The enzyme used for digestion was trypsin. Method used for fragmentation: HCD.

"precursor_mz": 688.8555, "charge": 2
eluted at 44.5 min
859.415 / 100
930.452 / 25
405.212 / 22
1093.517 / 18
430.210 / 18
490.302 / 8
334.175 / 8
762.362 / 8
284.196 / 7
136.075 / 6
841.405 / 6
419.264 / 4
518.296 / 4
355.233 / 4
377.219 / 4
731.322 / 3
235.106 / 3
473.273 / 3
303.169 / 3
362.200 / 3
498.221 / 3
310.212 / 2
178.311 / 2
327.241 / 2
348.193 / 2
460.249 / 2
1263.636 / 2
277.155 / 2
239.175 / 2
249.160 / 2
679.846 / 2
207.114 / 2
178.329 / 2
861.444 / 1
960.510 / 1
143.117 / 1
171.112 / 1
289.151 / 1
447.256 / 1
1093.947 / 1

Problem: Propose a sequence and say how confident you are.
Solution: IGIYAPPSTDGSAK (0.99)

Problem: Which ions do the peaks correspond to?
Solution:
136.075	Y immonium
143.117	a2
171.112	b2
207.114	int YA-CO
235.106	int YA
249.160	int IY-CO
277.155	int IY
284.196	b3
334.175	int GIY
348.193	int IYA
362.200	y4
405.212	int GIYA
419.264	a4
430.210	y9^2
447.256	b4
490.302	a5
498.221	int PPSTD
518.296	b5
679.846	p-H2O^2
762.362	y8
841.405	y9-H2O
859.415	y9
930.452	y10
1093.517	y11